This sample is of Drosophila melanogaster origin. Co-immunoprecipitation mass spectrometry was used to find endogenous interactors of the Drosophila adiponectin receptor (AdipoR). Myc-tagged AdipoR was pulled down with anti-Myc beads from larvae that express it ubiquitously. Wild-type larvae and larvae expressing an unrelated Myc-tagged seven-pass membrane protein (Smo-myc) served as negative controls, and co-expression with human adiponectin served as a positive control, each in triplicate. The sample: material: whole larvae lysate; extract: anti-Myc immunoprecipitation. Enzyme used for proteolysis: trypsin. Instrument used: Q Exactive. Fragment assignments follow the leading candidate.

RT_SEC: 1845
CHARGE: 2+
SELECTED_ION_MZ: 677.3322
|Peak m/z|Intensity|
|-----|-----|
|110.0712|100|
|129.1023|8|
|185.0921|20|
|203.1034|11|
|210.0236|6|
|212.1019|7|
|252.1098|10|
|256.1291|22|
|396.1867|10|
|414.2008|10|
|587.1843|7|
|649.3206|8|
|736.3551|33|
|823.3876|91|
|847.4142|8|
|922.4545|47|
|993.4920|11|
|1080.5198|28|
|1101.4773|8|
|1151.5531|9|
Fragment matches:
mz,ion
649.3206,y6
736.3551,y7 +S
823.3876,y8 +S
922.4545,y9 +V
993.4920,y10 +A
1080.5198,y11 +S
1151.5531,y12 +A
203.1034,b2 +TT
185.0921,b2-H2O
256.1291,b3-H2O
414.2008,b5-H2O
Best candidate: TTASAVSSTSASQR - confident, 99%
Calculated monoisotopic mass: 1352.6532 Da | Mass error: -2.5 ppm | Intensity explained: 64% | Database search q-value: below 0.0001 | Protein: Microtubule-associated protein futsch (futsch, Q9W596) | Location: 4703-4716 | Organism: Drosophila melanogaster | Observed mass: 1352.650 Da